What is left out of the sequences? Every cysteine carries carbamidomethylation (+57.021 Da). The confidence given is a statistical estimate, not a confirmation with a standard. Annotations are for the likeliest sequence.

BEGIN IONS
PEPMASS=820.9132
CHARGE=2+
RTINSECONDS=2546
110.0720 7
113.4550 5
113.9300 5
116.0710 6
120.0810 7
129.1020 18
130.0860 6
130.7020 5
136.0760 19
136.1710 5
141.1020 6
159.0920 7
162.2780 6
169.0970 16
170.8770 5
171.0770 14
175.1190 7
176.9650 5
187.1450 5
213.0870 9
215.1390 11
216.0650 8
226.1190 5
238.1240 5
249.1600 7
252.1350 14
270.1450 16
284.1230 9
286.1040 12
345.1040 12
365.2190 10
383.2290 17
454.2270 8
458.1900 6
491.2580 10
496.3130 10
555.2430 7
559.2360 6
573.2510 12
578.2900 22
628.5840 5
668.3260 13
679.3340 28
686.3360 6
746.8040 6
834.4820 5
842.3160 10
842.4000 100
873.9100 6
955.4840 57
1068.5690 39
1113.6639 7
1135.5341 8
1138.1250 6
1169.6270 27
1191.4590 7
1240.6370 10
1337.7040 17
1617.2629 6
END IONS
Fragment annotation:
175.12 y(1) +R
491.26 y(5)
578.29 y(6) +S
679.33 y(7) +T
842.40 y(8) +Y
955.48 y(9) +I
1068.57 y(10) +L
1337.70 y(13) +PAT
573.25 b(6)
686.34 b(7) +L
171.08 b(2)-H2O
286.10 b(3)-H2O
555.24 b(6)-H2O
668.33 b(7)-H2O
141.10 int(PA-CO)
169.10 int(PA)
187.15 int(TL-CO)
213.09 int(DP)
215.14 int(TL)
252.14 int(PAT-H2O)
270.15 int(PAT)
284.12 int(DPA)
383.23 int(PATL)
496.31 int(PATLI)
136.08 immonium Y
Match: STDPATLIYTSGTTGR
Match confidence: secure
Mods: none
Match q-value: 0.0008
Stretches of unproven order: S1-D3, P4-T6, G12-G15

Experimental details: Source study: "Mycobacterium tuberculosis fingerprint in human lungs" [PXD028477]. Organisms in this study: Homo sapiens and Mycobacterium tuberculosis H37Rv. Proof-of-concept study testing whether pulmonary tuberculosis can be diagnosed from exhaled breath condensate (EBC) by detecting Mycobacterium tuberculosis lipids, lipoarabinomannan and proteins. Label-free proteomics compared individual EBCs from smear-positive adult TB patients and culture- or smear-positive children with healthy adults, healthy children and adults with bacterial pneumonia, and followed some children during anti-TB treatment. Sample conditions: material: exhaled breath condensate; extract: total protein, trypsin digest. enzyme=trypsin. Acquired on Q Exactive HF-X.